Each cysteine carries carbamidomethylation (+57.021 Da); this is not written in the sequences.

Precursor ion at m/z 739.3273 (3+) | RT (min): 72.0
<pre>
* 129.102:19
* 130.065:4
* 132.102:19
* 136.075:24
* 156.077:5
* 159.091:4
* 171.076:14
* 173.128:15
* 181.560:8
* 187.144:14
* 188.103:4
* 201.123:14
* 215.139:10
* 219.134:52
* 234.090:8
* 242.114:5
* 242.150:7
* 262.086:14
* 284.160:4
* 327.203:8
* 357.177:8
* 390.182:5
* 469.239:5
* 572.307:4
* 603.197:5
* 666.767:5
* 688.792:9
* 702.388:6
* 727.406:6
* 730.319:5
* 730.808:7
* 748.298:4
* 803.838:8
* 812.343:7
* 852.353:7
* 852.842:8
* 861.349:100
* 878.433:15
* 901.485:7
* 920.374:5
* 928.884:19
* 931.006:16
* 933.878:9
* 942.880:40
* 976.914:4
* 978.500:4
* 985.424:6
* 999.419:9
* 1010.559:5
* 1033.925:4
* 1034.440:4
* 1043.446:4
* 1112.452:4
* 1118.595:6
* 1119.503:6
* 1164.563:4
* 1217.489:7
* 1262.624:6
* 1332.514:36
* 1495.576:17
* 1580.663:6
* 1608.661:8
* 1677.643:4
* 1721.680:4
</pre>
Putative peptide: CTKPESERMPCTEDYLSL [firm]
Modifications: only the fixed ones
Precursor mass error: +0.2 ppm
Matched intensity: 51%
Backbone bonds with an ion: 9 of 17
Source protein: Albumin (ALB, P02769)
Organism: Bos taurus
Precursor neutral mass: 2214.960 Da
Cleavage: one end was not made by the enzyme
Annotated peaks: y1 = 132.102, y2 = 219.134, b2 = 262.086, b3 = 390.182, b9 = 1119.503, b11^2+ = 688.792, b13^2+ = 803.838, b14 = 1721.680, b14^2+ = 861.349, b15^2+ = 942.880, b16^2+ = 999.419, y2-H2O = 201.123, b12-NH3^2+ = 730.808, b14-H2O^2+ = 852.353, b14-NH3^2+ = 852.842, b15-H2O^2+ = 933.878, b17-H2O^2+ = 1033.925, a2 = 234.090, int(TKP) = 327.203, int(PESERM) = 730.319, imm(Y) = 136.075

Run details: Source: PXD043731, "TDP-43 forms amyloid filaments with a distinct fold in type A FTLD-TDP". Sample species: Homo sapiens. The proteins underwent chymotrypsin digestion. How were the spectra acquired? On Orbitrap Eclipse, using HCD.